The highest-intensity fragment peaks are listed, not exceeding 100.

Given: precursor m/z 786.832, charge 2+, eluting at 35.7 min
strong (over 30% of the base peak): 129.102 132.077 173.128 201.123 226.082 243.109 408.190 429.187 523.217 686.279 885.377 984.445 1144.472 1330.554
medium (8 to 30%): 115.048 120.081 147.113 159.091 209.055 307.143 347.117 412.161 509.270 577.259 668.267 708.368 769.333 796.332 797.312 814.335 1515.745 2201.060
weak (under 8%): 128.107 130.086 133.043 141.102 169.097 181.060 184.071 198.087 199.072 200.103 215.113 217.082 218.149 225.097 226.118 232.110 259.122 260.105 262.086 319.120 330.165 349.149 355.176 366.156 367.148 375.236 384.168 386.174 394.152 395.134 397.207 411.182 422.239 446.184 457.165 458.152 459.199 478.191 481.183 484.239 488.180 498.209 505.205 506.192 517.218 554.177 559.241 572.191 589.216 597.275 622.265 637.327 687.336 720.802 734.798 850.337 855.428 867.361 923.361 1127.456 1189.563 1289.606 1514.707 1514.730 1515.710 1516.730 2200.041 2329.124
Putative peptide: NQWC(cam)VAQYN(deam)TC(cam)K [99%]
Modifications: carbamidomethylation on C4, deamidation on N9 and carbamidomethylation on C11; Explained intensity: 62%; Cleavages seen: 10 of 11; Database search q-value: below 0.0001; Source protein: DUF7707 domain-containing protein (SMACR_04937, A0A8S8ZJC3); Taxon: Sordaria macrospora; Measured neutral mass: 1571.649 Da; Order taken from the database: N1-Q2
Marked peaks: 147.11 is y1, 307.14 is y2, 408.19 is y3, 523.22 is y4, 686.28 is y5, 814.34 is y6, 885.38 is y7, 984.45 is y8, 1144.47 is y9, 1330.55 is y10, 243.11 is b2, 429.19 is b3, 589.22 is b4, 129.10 is y1-H2O, 130.09 is y1-NH3, 505.21 is y4-H2O, 506.19 is y4-NH3, 668.27 is y5-H2O, 796.33 is y6-H2O, 797.31 is y6-NH3, 867.36 is y7-H2O, 1127.46 is y9-NH3, 720.80 is y11-H2O^2, 225.10 is b2-H2O, 226.08 is b2-NH3, 411.18 is b3-H2O, 412.16 is b3-NH3, 572.19 is b4-NH3, 215.11 is a2, 199.07 is int. N(deam)T-H2O, 200.10 is int. AQ, 217.08 is int. N(deam)T, 232.11 is int. C(cam)V-CO, 260.11 is int. C(cam)V, 262.09 is int. TC(cam), 319.12 is int. WC(cam)-CO, 347.12 is int. WC(cam), 446.18 is int. WC(cam)V, 459.20 is int. C(cam)VAQ, 478.19 is int. AQYN(deam), 517.22 is int. WC(cam)VA, 133.04 is imm. C(cam), 159.09 is imm. W

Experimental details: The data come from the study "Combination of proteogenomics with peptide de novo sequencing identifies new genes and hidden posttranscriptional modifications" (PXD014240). This sample is of Sordaria macrospora origin. Conditions of this sample: strain: R19027 (wild type); genotype: wild type; genome: PRJNA391581; material: mycelium; time: 7 days; medium: BMM liquid medium; method: trypsin digestion, pH 8. The sample was digested using trypsin.